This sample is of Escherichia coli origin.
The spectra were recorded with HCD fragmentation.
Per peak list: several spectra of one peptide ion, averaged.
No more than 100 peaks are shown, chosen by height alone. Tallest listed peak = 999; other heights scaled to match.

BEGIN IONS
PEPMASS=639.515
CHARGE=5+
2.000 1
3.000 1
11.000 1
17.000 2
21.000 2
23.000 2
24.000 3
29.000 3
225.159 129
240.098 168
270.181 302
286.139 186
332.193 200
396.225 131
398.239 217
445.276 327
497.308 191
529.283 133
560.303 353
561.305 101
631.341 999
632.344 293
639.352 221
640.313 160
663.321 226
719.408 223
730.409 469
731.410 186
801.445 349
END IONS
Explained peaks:
y3 332.193
y4 445.276
y5 560.303
y6 631.341
y7 730.409
y8 801.445
b3 270.181
b6 497.308
int(VAD) 286.139
int(PVAQ) 396.225
y5 isotope 561.305
y6 isotope 632.344
y7 isotope 731.410
Putative peptide: VAVVGAMSGPVAQYGDQEFTGAEQAVADINAK - 0.90
Modified residues: none
Explained intensity: 73%
Cleavages seen: 8 of 31
Protein's organism: Escherichia coli
Order taken from the database: V1-V3, V4-A6, M7-Q24, N30-K32